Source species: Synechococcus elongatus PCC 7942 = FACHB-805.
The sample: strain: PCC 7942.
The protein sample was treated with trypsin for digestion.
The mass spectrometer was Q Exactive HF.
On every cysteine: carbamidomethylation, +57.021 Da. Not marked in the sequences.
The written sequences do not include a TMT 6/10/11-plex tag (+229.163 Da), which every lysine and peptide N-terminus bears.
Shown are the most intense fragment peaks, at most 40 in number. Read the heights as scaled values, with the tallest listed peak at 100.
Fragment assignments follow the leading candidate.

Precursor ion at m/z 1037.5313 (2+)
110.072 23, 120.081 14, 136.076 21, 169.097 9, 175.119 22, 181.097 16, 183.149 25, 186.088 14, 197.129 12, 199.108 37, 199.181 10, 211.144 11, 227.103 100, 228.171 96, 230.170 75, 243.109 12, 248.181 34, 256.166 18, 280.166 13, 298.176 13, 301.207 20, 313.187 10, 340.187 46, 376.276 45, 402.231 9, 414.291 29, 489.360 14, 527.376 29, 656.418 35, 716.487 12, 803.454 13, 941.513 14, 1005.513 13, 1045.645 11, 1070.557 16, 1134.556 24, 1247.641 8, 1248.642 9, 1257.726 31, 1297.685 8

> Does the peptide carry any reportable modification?
Yes; oxidation on M5.

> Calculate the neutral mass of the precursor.
Neutral mass: 2073.048 Da; formula: (m/z − 1.00728) × 2.

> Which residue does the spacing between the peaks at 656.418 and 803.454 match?
That is a gap of 147.036, so it matches methionine (M) with oxidation (residue mass 147.035).

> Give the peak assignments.
301.207 → b1 +A
414.291 → b2 +I
527.376 → b3 +L
656.418 → b4 +E
803.454 → b5 +M[Oxidation]
1005.513 → b7 +SD
1134.556 → b8 +E
1247.641 → b9 +L
941.513 → b7-CH4SO
1070.557 → b8-CH4SO
1297.685 → b10-CH4SO
230.170 → intact tag
1248.642 → b9 13C

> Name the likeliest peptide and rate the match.
AILEM[Oxidation]SDELNQPEIIGG, confident